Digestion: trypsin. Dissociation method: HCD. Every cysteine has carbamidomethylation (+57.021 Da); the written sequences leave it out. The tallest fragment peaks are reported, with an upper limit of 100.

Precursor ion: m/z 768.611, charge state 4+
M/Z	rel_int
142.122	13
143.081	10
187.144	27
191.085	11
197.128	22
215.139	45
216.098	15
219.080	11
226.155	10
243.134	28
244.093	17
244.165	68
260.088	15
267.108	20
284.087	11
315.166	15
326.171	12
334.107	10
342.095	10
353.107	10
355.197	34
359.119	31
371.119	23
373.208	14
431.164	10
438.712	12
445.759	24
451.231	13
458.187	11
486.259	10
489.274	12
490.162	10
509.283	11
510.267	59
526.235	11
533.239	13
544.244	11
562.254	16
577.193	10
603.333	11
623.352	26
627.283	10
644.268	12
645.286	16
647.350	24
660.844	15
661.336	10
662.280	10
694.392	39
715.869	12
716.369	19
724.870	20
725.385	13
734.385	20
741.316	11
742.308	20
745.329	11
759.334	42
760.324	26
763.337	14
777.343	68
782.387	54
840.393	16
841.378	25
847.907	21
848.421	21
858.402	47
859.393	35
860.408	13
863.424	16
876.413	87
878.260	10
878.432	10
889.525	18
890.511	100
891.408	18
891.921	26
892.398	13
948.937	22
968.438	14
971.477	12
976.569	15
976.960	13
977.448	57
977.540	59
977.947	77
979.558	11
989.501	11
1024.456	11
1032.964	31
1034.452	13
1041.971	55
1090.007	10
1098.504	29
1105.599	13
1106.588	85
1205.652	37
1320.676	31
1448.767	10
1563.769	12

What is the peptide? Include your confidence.
LTESMTNVLEGDSMDQDVESPVAIHQ(deam)PK (99%)

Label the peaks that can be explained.
y2 (244.165) | y3 (373.208) | y4 (510.267) | y5 (623.352) | y6 (694.392) | y8 (890.511) | y8(2+) (445.759) | y9 (977.540) | y9(2+) (489.274) | y10 (1106.588) | y11 (1205.652) | y11(2+) (603.333) | y12 (1320.676) | y12(2+) (660.844) | y13(2+) (724.870) | y14 (1563.769) | y14(2+) (782.387) | y15(2+) (847.907) | y17(2+) (948.937) | y18(2+) (977.448) | y19(2+) (1041.971) | y20(2+) (1098.504) | b2 (215.139) | b5 (562.254) | b7 (777.343) | b8 (876.413) | b9 (989.501) | y2-H2O (226.155) | y3-H2O (355.197) | y13-H2O(2+) (715.869) | y18-H2O(2+) (968.438) | y19-H2O(2+) (1032.964) | y20-NH3(2+) (1090.007) | b2-H2O (197.128) | b3-H2O (326.171) | b5-H2O (544.244) | b6-H2O (645.286) | b7-H2O (759.334) | b7-NH3 (760.324) | b8-H2O (858.402) | b8-NH3 (859.393) | a2 (187.144) | a8 (848.421) | internal-SM-CO (191.085) | internal-TN (216.098) | internal-SM (219.080) | internal-LE (243.134) | internal-DQ (244.093) | internal-GDS (260.088) | internal-HQ(deam) (267.108) | internal-TNV (315.166) | internal-DSM (334.107) | internal-DQD (359.119) | internal-AIHQ(deam) (451.231) | internal-DQDV (458.187) | internal-MDQD (490.162) | internal-PVAIHQ(deam) (647.350) | y13-H2O(2+)+i (716.369) | y18(2+)+i (977.947)

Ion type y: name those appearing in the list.
y2, y3, y4, y5, y6, y8, y9, y10, y11, y12, y13, y14, y15, y17, y18, y19 and y20.